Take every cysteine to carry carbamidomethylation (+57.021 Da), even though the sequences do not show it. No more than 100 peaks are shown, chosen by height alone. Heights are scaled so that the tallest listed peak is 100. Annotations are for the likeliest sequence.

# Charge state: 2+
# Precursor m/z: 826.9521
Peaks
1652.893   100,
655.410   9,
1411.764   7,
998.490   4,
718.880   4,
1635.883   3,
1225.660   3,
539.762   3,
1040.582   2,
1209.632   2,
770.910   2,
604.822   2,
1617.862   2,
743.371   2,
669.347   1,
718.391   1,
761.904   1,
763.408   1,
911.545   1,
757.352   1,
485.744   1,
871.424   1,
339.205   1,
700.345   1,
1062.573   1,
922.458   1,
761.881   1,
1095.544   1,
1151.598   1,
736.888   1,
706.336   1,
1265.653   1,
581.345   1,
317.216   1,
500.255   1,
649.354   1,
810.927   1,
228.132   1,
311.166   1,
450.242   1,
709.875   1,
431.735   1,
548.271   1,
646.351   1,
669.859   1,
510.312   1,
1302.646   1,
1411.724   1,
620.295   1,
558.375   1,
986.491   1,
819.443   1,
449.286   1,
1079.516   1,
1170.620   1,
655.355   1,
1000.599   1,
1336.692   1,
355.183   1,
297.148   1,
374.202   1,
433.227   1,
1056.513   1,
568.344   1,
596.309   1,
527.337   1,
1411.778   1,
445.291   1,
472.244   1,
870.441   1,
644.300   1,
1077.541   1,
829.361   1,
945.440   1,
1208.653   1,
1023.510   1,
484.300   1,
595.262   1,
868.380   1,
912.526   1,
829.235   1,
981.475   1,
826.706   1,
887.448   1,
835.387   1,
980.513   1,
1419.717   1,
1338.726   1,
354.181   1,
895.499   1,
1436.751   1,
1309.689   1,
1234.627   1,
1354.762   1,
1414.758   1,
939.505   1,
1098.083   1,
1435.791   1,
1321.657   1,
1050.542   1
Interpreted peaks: 317.216 is y3 +VAK, 558.375 is y5 +LQ, 655.410 is y6 +P, 911.545 is y8 +QQ, 1040.582 is y9 +E, 649.354 is y11^2 +KE, 1354.762 is y12 +G, 1411.764 is y13 +G, 484.300 is b5, 870.441 is b8 +EEQ, 998.490 is b9 +Q, 1095.544 is b10 +P, 548.271 is b10^2, 1208.653 is b11 +L, 604.822 is b11^2, 1336.692 is b12 +Q, 1435.791 is b13 +V, 718.391 is b13^2, 1151.598 is y10-H2O, 669.347 is y12-NH3^2, 761.904 is y14-NH3^2, 596.309 is b6-NH3, 981.475 is b9-NH3, 1077.541 is b10-H2O, 539.762 is b10-NH3^2, 709.875 is b13-NH3^2, 339.205 is internal-QPL, 354.181 is internal-QQP
Peptide call: LQGGKEEQQPLQVAK
Confidence: fairly confident, 90%
Molecular formula: C71H121N21O24 | Calculated monoisotopic mass: 1651.8893 Da | Share of listed intensity explained: 22% | Cleavages seen: 12 of 14 | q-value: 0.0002 | Protein: Synaptopodin-2 (Synpo2, Q91YE8) | Observed mass: 1651.890 Da | Stretches of unproven order: L1-Q2, A14-K15

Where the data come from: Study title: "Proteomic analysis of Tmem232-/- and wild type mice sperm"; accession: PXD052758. Source species: Mus musculus. The sample: material: sperm from caudal epididymis; time: 8 weeks old; multiplexed genotypes: Tmem232 knockout and wild type. The peptides result from digestion with trypsin. Data acquired on timsTOF Pro. These are deconvoluted peaks, so an ion of higher charge, the precursor included, can appear at its 1+ m/z.